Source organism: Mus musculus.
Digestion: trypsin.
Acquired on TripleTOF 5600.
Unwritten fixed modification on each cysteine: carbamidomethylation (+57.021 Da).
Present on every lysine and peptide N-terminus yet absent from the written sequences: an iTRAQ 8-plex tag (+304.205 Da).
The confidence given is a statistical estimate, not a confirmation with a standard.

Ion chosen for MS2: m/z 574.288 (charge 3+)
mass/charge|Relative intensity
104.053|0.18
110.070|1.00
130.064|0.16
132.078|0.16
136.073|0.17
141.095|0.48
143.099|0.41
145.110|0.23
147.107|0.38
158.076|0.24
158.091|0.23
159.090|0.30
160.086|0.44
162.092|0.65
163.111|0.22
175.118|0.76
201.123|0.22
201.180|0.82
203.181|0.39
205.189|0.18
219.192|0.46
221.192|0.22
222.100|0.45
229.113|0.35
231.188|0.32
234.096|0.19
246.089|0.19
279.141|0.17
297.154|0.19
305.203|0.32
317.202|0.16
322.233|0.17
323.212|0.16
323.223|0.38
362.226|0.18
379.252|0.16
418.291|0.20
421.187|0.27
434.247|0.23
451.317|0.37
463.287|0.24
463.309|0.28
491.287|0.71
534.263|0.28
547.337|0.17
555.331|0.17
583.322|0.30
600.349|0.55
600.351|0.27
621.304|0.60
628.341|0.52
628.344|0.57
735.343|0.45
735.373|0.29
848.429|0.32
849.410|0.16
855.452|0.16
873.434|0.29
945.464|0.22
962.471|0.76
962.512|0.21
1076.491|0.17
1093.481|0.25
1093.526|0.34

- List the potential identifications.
  WHMNLNSLMDR
Probability correct: 0.99

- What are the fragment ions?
  - 175.118: y1
- 421.187: y3
- 534.263: y4
- 621.304: y5
- 735.343: y6
- 848.429: y7
- 962.471: y8
- 1093.526: y9
- 491.287: b1
- 628.344: b2
- 873.434: b4
- 158.091: y1-NH3
- 945.464: y8-NH3
- 1076.491: y9-NH3
- 600.351: a2
- 104.053: immonium M
- 110.070: immonium H
- 159.090: immonium W

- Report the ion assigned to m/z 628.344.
  The ion observed at m/z 628.344 is b2. It represents the first 2 residues (WH), charge 1+.

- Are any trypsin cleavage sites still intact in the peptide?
  Zero missed sites.